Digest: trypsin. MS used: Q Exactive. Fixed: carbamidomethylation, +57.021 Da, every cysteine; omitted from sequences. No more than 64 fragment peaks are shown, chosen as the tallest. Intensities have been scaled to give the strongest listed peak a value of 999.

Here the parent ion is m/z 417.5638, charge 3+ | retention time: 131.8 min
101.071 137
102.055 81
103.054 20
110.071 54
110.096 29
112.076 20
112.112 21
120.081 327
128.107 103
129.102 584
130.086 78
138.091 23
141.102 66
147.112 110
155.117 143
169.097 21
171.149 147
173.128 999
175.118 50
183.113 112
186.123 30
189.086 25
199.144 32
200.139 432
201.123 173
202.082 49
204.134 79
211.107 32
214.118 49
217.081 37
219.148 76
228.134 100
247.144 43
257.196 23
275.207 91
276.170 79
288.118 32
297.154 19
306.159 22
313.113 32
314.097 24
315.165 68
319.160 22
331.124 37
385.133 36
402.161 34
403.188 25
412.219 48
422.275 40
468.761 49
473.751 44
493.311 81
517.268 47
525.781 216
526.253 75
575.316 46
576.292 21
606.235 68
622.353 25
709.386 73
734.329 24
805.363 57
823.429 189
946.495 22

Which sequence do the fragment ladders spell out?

Neutral mass 1249.670 Da (precursor m/z 417.5638, 3+).

Reading from the C-terminal end, the y series starts at water plus a proton (19.018):
y1 147.112: +128.094 = K
y2 275.207: +128.095 = K
y3 422.275: +147.068 = F
y4 493.311: +71.036 = A
y5 622.353: +129.042 = E
y6 709.386: +87.033 = S
y7 823.429: +114.043 = N
MH+ exceeds the last y ion by 427.25, corresponding to an unread stretch

For the b series, read from the N-terminus and start from a proton (1.007):
b2 201.123: +200.116 = a gap consistent with L/I + S, or T + V
b3 315.165: +114.042 = N

b 315.165 plus y 823.429 differs from the neutral mass plus two protons by 113.09 = L/I

Result: {200.116}NLNSEAFKK, incomplete where a mass is shown. Mass does not tell L from I, so L stands for either.

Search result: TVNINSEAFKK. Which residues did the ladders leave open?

TV accounts for the 200.116 gap (calc. 200.116).
Its calculated mass is 1249.667 Da, and the precursor gives 1249.670.

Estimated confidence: confident, 99%
Fragment matches: 102.055 = immonium E, 120.081 = immonium F, 129.102 = y1-H2O, 130.086 = y1-NH3, 147.112 = y1, 173.128 = a2, 183.113 = b2-H2O, 186.123 = internal VN-CO, 189.086 = internal SE-CO, 200.139 = internal NI-CO, 201.123 = b2, 202.082 = internal NS, 214.118 = internal VN, 217.081 = internal SE, 228.134 = internal NI, 257.196 = y2-H2O, 275.207 = y2, 276.170 = internal FK, 288.118 = internal SEA, 297.154 = b3-H2O, 313.113 = internal NSE-H2O, 315.165 = b3, 331.124 = internal NSE, 402.161 = internal NSEA, 412.219 = y7 2+, 422.275 = y3, 468.761 = y8 2+, 493.311 = y4, 517.268 = y9-NH3 2+, 525.781 = y9 2+, 575.316 = y10 2+, 622.353 = y5, 709.386 = y6, 823.429 = y7